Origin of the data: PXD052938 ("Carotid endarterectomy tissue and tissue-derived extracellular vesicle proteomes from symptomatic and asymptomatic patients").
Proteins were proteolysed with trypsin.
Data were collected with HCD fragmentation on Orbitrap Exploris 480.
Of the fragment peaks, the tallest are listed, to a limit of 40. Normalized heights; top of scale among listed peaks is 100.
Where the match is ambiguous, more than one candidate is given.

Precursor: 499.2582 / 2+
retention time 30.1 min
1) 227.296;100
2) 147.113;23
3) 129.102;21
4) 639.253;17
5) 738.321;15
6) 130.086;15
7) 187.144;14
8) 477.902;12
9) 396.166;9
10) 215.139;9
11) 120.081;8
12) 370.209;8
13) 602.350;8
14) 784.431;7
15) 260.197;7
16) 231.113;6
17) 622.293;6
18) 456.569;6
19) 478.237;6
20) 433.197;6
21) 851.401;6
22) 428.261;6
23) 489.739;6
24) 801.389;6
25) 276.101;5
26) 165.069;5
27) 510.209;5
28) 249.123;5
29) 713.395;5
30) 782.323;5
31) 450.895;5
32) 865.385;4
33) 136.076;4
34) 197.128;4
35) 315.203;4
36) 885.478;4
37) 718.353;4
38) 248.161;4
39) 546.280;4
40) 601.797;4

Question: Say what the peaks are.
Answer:
| m/z | ion |
|---|---|
| 120.081 | immonium F |
| 129.102 | y1-H2O |
| 130.086 | y1-NH3 |
| 147.113 | y1 |
| 231.113 | a2 |
| 260.197 | y2 |
| 370.209 | y6²⁺ |
| 396.166 | b3 |
| 510.209 | b4 |
| 602.350 | y5 |
| 639.253 | b5 |
| 738.321 | b6 |
| 851.401 | b7 |

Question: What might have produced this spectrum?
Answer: [-17.0265]-QFHNEVLK 99%

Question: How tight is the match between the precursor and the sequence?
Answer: The error is -1.0 ppm, given a calculated m/z of 499.2587.

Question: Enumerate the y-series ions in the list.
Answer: y1, y2, y5 and y6.

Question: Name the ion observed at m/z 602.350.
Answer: The peak at m/z 602.350 is the ion y5, which here means the last 5 residues (NEVLK), charge 1+.